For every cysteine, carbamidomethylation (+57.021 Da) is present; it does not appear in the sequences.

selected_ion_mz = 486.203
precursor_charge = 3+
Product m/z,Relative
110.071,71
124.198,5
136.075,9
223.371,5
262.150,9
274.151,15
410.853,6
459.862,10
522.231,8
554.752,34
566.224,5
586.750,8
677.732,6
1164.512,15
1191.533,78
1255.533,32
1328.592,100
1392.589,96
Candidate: HM(ox)EM(ox)YADRESR
Reliability: 90%
Mods: oxidation on M2 and oxidation on M4; Share of listed intensity explained: 36%; Bonds covered: 4 of 10; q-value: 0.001; Taxon: Homo sapiens; Observed mass: 1455.587 Da
Assigned peaks: immonium H 110.071; immonium Y 136.075; y2 262.150; y4++ 274.151; y8++ 522.231; y9-CH4SO++ 554.752; y9++ 586.750; y10-CH4SO 1255.533

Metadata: Derived from Homo sapiens. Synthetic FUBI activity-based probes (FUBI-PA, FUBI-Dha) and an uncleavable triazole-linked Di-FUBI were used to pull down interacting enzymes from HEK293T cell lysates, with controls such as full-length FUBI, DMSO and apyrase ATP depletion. The sample: strain: HEK293T; material: cell lysate pulldown; extract: neutravidin affinity pulldown. Cleaved with trypsin. Recorded on Orbitrap Exploris 480. Where isotope peaks gave a fragment's charge, it was converted to its singly charged m/z.